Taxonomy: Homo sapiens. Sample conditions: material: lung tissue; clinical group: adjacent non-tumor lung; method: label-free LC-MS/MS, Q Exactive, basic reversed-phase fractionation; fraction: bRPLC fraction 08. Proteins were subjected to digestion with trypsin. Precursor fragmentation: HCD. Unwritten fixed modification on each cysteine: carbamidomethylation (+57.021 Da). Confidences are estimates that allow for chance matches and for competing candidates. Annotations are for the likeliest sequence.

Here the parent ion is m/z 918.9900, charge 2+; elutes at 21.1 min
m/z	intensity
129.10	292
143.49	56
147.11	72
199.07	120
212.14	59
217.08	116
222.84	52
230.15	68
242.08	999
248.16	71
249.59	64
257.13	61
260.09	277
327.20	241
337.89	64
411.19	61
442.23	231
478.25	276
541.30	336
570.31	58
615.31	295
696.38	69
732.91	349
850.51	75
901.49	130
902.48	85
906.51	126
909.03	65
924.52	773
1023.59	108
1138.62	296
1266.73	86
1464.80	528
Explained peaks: y1 (147.11); y2 (248.16); y4 (478.25); y5 (615.31); y8 (924.52); y9 (1023.59); y10 (1138.62); y13 (1464.80); y13^2+ (732.91); b2 (260.09); y1-H2O (129.10); y2-H2O (230.15); y8-H2O (906.51); b2-H2O (242.08); PTK internal (327.20); PTKD internal (442.23); PTKDV internal (541.30)
Proposed sequence: (carb)-SEIPTKDVPIVHTETK
Certainty: very high, 99%
Monoisotopic mass: 1835.9629 Da
Bond coverage: 9 of 15
Protein: Protein 4.1 (EPB41, P11171)
Protein positions: 748-763
Protein's organism: Homo sapiens
Order not fixed by the main ion series: S1-E2, P4-K6, P9-V11, T13-E14